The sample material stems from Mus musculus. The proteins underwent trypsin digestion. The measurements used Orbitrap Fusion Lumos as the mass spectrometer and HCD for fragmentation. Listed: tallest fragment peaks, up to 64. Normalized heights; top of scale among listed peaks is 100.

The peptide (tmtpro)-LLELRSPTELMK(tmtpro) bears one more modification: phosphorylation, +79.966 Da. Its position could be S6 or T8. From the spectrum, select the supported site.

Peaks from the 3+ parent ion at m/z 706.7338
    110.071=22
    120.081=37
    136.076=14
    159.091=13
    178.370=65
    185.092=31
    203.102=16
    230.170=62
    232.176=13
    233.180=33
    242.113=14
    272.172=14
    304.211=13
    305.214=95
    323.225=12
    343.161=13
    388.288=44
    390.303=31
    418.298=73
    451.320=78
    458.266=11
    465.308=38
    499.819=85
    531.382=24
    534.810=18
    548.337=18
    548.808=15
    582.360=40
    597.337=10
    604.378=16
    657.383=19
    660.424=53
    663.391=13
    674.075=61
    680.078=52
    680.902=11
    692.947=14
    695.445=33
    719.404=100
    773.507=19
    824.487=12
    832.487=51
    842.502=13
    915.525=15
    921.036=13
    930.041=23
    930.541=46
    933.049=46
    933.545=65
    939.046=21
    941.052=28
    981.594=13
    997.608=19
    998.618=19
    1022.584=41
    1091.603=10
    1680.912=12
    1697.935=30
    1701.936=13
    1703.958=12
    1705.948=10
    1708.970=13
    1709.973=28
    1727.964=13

The modification resides on S6; written in full, (tmtpro)-LLELRS(ph)PTELMK(tmtpro). Checked against b6(2+) at 548.808, b7(2+) at 597.337 and y6 at 1022.584: S6 fits, no fit for T8.

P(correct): 99%
Peak identities: 305.214: tag ion | 499.819: b6-H3PO4(2+) | 451.320: y1 | 418.298: b1 | 674.075: precursor-H3PO4(3+) | 660.424: b3 | 1022.584: y6 | 582.360: y2 | 465.308: b5(2+) | 695.445: y3 | 390.303: a1 | 531.382: b2 | 773.507: b4 | 548.808: b6(2+) | 663.391: b9-H3PO4(2+) | 824.487: y4 | 680.902: y9-H3PO4(2+) | 1091.603: y7-H3PO4 | 597.337: b7(2+)